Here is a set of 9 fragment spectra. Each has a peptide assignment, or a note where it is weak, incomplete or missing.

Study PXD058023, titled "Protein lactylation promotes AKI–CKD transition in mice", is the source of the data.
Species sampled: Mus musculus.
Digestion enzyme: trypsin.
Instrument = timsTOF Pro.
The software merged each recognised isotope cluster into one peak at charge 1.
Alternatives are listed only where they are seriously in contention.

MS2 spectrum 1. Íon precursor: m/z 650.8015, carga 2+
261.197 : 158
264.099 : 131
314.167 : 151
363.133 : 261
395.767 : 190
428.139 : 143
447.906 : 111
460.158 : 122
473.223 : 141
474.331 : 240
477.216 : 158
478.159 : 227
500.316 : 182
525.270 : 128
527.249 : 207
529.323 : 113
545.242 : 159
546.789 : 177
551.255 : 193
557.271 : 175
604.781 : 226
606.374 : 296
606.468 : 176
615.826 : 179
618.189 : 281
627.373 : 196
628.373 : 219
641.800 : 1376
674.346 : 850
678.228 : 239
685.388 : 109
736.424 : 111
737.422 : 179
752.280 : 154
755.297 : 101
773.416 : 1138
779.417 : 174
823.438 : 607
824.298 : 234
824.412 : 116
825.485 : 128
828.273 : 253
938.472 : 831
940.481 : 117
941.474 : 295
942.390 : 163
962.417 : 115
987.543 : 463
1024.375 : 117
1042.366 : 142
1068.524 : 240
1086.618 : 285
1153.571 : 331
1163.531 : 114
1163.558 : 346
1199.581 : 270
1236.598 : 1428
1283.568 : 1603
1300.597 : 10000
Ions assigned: y3 474.331, y5 736.424, y6 823.438, y7 938.472, y9 1153.571, b3 363.133, b4 478.159, b4-H2O 460.158, b6-H2O 678.228, b8-NH3 1024.375, precursor-H2O^2+ 641.800, precursor 1300.597
Match: M(+15.99)SQDSMMK(+86.04)LK
How sure: likely

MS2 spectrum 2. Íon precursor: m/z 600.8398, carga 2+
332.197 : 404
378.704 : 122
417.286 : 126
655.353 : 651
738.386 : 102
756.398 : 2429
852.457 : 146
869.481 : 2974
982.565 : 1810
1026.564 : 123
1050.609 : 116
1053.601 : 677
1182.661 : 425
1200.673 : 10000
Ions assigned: y4 655.353, y5 756.398, y5^2+ 378.704, y6 869.481, y7 982.565, y8 1053.601, b3 332.197, b8 1026.564, y5-H2O 738.386, y6-NH3 852.457, precursor 1200.673
Match: FAILTEK(+86.04)HR
How sure: very likely
Calculated mass: 1199.6663 Da; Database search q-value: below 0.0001; Taxon: Mus musculus

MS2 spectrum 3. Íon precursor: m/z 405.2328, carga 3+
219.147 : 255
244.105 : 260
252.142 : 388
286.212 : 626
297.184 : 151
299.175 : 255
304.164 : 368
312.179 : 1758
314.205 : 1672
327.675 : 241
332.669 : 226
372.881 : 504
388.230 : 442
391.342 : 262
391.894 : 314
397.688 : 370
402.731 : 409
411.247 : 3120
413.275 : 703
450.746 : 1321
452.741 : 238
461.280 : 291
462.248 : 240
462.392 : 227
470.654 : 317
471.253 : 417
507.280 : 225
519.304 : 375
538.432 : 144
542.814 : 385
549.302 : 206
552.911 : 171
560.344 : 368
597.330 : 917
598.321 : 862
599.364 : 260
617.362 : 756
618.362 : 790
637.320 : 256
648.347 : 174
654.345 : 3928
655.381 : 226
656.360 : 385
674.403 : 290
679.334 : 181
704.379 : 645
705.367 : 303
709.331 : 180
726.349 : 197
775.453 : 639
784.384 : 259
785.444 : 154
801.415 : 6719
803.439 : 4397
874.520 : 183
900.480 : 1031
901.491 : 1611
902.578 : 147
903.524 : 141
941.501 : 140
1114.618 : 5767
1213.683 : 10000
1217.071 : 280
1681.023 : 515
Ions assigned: y2 312.179, y3 411.247, y4 597.330, y5 654.345, y5^2+ 327.675, y6 801.415, y7 900.480, y7^2+ 450.746, y8 1114.618, b2 314.205, b3 413.275, b4 560.344, b5 617.362, b6 803.439, y5-NH3 637.320, y6-NH3 784.384, y8-NH3^2+ 549.302, b2-NH3 297.184, b5-H2O 599.364, b6-H2O 785.444, a2 286.212, a6 775.453, precursor 1213.683, int VFG 304.164
Match: VK(+86.04)VFGWVHR
How sure: likely

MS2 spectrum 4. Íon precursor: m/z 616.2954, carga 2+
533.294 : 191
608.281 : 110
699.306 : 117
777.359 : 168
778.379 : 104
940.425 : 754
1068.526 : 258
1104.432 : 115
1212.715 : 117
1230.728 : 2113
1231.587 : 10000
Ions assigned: y4 533.294, y6 777.359, y7 940.425, y8 1068.526, b5 699.306, precursor 1231.587
Match: YKYEDK(+86.04)DGK
How sure: long shot

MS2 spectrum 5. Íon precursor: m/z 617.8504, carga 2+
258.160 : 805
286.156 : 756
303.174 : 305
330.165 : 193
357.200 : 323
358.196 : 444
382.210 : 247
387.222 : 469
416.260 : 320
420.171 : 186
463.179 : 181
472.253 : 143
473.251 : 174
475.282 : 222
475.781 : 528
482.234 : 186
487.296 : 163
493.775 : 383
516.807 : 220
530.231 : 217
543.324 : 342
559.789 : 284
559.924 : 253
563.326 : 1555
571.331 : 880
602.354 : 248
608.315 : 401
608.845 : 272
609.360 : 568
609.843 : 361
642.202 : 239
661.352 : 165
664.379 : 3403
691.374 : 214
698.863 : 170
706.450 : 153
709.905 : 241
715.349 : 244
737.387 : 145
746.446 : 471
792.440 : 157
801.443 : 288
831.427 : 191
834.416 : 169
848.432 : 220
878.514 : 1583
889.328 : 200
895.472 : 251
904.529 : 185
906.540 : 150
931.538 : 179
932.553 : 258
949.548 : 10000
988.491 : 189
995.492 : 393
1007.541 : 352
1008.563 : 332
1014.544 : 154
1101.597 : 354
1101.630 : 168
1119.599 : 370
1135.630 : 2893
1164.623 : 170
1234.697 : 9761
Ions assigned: y2 303.174, y3 416.260, y4 563.326, y5 664.379, y6 878.514, y7 949.548, y7^2+ 475.282, y8 1135.630, b2 286.156, b4 571.331, y7-H2O 931.538, b6-H2O 801.443, a2 258.160, precursor-H2O^2+ 608.845, precursor 1234.697, int AK(+86.04)T 387.222, int WAK(+86.04) 472.253
Match: VWAK(+86.04)TFLQR
How sure: very likely
Calculated mass: 1233.6870 Da; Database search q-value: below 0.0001; Taxon: Mus musculus

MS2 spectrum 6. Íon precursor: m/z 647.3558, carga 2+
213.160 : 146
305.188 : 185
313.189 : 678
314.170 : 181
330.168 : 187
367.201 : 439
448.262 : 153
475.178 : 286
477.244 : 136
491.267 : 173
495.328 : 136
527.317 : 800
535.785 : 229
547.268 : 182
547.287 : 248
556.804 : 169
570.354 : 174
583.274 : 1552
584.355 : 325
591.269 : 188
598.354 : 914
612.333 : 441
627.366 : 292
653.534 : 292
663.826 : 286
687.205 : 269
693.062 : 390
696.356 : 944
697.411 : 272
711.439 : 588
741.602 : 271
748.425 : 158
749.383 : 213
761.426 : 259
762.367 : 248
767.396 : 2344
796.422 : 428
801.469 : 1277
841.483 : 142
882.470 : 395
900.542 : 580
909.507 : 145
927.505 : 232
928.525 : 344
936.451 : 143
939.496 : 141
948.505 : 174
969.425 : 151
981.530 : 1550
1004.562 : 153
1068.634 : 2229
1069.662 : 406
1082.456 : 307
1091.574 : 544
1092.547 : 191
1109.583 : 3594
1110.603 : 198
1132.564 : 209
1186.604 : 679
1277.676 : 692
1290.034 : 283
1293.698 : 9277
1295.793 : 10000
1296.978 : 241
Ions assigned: y3 367.201, y5 583.274, y6 696.356, y7 767.396, y8 981.530, y8^2+ 491.267, y9 1109.583, b3 313.189, b4 527.317, b5 598.354, b6 711.439, b8 927.505, y7-H2O 749.383, y9-H2O 1091.574, y9-NH3 1092.547, b8-H2O 909.507, precursor 1293.698, int ISE 330.168
Match: AIQK(+86.04)AISEGYK
How sure: very likely
Calculated mass: 1292.6976 Da; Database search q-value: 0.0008; Taxon: Mus musculus

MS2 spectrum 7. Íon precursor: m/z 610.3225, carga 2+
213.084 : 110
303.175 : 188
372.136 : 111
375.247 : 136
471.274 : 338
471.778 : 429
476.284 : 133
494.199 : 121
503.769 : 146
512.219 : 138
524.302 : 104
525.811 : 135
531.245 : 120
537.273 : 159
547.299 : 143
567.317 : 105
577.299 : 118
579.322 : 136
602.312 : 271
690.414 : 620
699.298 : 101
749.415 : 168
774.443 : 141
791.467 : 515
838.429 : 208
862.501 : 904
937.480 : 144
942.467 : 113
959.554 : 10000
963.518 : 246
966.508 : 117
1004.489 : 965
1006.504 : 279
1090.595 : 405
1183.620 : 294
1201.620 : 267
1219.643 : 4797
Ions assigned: y4 476.284, y5 690.414, y6 791.467, y7 862.501, y8 959.554, y9 1090.595, y6-NH3 774.443, y8-H2O^2+ 471.274, b5-H2O 512.219, precursor 1219.643
Match: EMPATK(+86.04)TLSR
How sure: very likely
Calculated mass: 1218.6278 Da; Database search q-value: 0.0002

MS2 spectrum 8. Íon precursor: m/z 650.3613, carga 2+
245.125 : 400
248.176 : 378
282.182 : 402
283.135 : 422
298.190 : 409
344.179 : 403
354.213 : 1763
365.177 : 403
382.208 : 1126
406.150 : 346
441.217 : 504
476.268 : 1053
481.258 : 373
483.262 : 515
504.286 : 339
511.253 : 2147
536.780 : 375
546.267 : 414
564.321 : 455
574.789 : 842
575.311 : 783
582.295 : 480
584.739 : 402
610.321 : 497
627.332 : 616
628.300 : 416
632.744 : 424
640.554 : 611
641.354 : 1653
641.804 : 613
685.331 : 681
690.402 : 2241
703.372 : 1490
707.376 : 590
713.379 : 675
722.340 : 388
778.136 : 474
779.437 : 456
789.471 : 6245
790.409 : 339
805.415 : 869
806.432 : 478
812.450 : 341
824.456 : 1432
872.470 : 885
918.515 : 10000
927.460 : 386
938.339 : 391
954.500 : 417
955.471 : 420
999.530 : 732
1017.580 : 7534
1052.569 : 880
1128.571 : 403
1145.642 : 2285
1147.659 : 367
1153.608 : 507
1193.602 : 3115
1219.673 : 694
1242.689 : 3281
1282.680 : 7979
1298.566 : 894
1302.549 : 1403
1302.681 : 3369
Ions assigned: y4 476.268, y5 690.402, y6 789.471, y7 918.515, y8 1017.580, y9 1145.642, y10 1242.689, b3 283.135, b4 382.208, b5 511.253, b6 610.321, b7 824.456, b9 1052.569, b10 1153.608, y9-H2O^2+ 564.321, b4-NH3 365.177, b7-H2O 806.432, a4 354.213, precursor-H2O^2+ 641.354, int K(+86.04)E 344.179
Match: GPQVEVK(+86.04)EVTK
How sure: very likely
Calculated mass: 1298.7082 Da; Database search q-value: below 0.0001; Taxon: Mus musculus

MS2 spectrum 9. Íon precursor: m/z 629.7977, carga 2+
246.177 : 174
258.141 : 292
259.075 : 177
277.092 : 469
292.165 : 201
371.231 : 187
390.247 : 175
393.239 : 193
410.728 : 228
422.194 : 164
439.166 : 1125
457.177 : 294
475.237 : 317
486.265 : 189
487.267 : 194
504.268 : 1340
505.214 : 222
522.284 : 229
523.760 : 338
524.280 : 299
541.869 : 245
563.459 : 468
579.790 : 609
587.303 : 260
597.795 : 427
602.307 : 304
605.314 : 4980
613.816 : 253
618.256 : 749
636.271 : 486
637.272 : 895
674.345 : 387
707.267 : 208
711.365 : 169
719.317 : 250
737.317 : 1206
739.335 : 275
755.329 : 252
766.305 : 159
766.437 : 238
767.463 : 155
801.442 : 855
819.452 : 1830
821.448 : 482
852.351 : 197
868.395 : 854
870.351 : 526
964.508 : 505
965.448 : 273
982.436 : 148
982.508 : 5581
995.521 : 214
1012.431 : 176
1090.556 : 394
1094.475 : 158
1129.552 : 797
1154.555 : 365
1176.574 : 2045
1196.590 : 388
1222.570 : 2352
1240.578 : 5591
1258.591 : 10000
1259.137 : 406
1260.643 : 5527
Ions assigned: y4 504.268, y5 605.314, y6 819.452, y7 982.508, y8 1129.552, b5 755.329, b6 870.351, y2-H2O 258.141, y3-H2O 371.231, y4-H2O 486.265, y5-H2O 587.303, y6-H2O 801.442, y7-H2O 964.508, b2-H2O 259.075, b4-H2O 636.271, b5-H2O 737.317, b6-H2O 852.351, b8-H2O 1094.475, precursor-CH4SO^2+ 597.795, precursor 1258.591
Match: EM(+15.99)YK(+86.04)TDLEK
How sure: very likely
Calculated mass: 1257.5799 Da; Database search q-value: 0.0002; Taxon: Mus musculus